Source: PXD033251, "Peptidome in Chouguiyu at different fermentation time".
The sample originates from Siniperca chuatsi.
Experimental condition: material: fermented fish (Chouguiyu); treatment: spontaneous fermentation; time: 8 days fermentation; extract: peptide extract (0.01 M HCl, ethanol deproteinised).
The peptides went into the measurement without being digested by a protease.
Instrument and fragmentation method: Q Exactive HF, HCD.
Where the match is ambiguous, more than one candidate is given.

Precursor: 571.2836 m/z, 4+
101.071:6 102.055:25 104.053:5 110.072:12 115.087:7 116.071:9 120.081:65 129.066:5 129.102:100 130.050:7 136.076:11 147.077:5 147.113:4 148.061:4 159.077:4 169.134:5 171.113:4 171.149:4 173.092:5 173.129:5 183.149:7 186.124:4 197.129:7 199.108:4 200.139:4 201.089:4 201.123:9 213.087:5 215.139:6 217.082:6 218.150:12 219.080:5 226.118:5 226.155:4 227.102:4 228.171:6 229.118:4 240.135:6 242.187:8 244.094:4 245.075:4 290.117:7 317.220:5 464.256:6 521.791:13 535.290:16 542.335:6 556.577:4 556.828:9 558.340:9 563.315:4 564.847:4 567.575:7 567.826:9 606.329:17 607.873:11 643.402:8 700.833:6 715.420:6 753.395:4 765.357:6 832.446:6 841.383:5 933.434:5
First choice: LKAGDSDGDGKIGADEFAAM[Oxidation]VKA
Confidence: 90%
Runners-up: none
Modified residues: oxidation on M20 | Precursor error: +6.9 ppm | Bond coverage: 8 of 22 | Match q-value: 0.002 | Protein: Parvalbumin (D2KQG1) | Position in protein: 87-109 | Residues the ladder does not order: L1-K2, A3-D15, K22-A23
Ion assignments:
102.055,E immonium
104.053,M immonium
120.081,F immonium
200.139,y2-H2O+
201.123,y2-NH3+
218.150,y2+
242.187,b2+
244.094,int(AGD)
290.117,int(AAM[Oxidation])
317.220,y3+
464.256,y4+
535.290,y5+
606.329,y6+
700.833,b15++
753.395,y7+
765.357,b16++